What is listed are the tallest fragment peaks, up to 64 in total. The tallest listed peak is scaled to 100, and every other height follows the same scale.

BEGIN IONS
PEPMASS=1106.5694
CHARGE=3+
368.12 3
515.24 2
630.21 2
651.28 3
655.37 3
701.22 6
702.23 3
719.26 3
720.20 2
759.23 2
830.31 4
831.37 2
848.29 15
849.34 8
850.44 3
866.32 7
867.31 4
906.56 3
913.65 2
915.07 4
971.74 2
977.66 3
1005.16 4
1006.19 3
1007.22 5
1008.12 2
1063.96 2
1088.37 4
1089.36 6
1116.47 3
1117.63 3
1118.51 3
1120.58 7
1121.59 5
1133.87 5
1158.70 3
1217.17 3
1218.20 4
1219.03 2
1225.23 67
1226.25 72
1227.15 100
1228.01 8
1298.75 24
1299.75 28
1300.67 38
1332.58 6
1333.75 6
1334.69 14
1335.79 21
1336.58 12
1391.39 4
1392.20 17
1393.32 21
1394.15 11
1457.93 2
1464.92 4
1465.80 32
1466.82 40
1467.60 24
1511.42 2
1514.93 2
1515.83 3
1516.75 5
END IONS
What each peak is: 655.37 y5, 915.07 y16++, 1007.22 y18++, 1226.25 y22++, 1300.67 y23++, 1335.79 y24++, 1393.32 y25++, 1466.82 y26++, 719.26 b8, 866.32 b9, 368.12 b5-H2O, 515.24 b6-H2O, 630.21 b7-H2O, 848.29 b9-H2O, 849.34 b9-H2O 13C, 867.31 b9 13C
Candidate: GAGTVFDAFPDQVAIQLNDTHPALAIPELMR[Label:13C(6)15N(4)] - very likely, 90%
Theoretical neutral mass: 3316.6790 Da | Precursor mass error: +2.2 ppm | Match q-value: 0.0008 | Stretches of unproven order: G1-V5, P10-V13, A14-I15, Q16-I26, P27-R31

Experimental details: Sample source (organism): Homo sapiens. Protease: trypsin. Analysis was carried out on LTQ Orbitrap Velos. MS2 resolution: low (0.5 m/z tolerance).